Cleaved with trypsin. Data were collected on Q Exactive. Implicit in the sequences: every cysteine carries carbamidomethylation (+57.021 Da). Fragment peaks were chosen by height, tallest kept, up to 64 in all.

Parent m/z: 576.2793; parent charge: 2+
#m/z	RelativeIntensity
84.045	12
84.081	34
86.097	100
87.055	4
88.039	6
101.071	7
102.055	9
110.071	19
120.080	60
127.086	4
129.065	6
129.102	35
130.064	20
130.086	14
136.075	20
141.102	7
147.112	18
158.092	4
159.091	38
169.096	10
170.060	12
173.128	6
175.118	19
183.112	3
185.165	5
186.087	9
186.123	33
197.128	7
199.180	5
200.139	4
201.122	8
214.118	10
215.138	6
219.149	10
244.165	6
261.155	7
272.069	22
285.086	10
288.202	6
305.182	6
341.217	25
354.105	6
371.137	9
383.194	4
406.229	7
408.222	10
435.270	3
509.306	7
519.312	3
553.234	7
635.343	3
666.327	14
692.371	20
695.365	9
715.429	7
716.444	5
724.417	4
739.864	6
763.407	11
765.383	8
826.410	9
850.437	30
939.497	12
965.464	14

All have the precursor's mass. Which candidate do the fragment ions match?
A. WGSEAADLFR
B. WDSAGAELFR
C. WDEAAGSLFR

Best fit: B
Matched b and y fragment ions: 4 for A, 7 for B and 4 for C.

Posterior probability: 0.99
What each peak is:
y1: 175.118
y3: 435.270
y5: 635.343
y6: 692.371
y7: 763.407
y8: 850.437
y9: 965.464
y1-NH3: 158.092
b3-H2O: 371.137
imm. E-H2O: 84.045
imm. L/I: 86.097
imm. D: 88.039
imm. E: 102.055
imm. F: 120.080
imm. W: 159.091